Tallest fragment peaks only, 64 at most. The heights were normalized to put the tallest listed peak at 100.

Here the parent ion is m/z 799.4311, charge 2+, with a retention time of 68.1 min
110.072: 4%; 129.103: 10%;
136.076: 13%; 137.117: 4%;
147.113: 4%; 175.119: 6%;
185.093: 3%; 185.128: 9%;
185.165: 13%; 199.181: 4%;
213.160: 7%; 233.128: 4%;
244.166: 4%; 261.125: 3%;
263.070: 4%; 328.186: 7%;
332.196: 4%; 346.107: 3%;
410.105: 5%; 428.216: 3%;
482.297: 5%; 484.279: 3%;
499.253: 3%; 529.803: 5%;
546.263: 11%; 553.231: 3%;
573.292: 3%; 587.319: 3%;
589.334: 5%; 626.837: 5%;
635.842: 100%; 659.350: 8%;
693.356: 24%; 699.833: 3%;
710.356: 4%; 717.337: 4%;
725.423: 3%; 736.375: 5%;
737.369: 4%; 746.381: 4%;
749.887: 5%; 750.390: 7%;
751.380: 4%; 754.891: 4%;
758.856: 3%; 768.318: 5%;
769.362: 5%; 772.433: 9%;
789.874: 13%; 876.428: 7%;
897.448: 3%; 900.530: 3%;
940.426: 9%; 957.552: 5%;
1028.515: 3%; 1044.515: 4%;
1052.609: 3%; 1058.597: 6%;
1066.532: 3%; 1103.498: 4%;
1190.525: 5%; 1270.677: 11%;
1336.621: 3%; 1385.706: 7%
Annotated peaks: 175.119 = y1+ +R | 546.263 = y5+ | 659.350 = y6+ +L | 772.433 = y7+ +L | 900.530 = y8+ +K | 957.552 = y9+ +G | 1058.597 = y10+ +T | 529.803 = y10++ | 587.319 = y11++ +D | 1270.677 = y12+ +P | 635.842 = y12++ | 1385.706 = y13+ +D | 693.356 = y13++ | 213.160 = b2+ +VI | 328.186 = b3+ +D | 1052.609 = b10+ | 626.837 = y12-H2O++ | 185.165 = a2+ | 499.253 = internal PDTGK
Best candidate: VIDPDTGKLLGANER, 99%
Formula: C68H116N20O24; Calculated monoisotopic mass: 1596.8471 Da; Precursor mass error: +0.3 ppm; Bond coverage: 10 of 14; Source protein: Luciferin 4-monooxygenase (Dmel\CG6178, Q9VCC6); Taxon: Drosophila melanogaster; Neutral mass: 1596.848 Da

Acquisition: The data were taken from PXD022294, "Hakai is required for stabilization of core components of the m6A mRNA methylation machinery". The material is from Drosophila melanogaster. Sample conditions: strain: S2R+; material: cells; silac mix: Hakai knockdown (heavy) vs lacZ control knockdown (light), forward. The sample was digested using trypsin. Instrument used: Q Exactive Plus. Fragmentation used: HCD.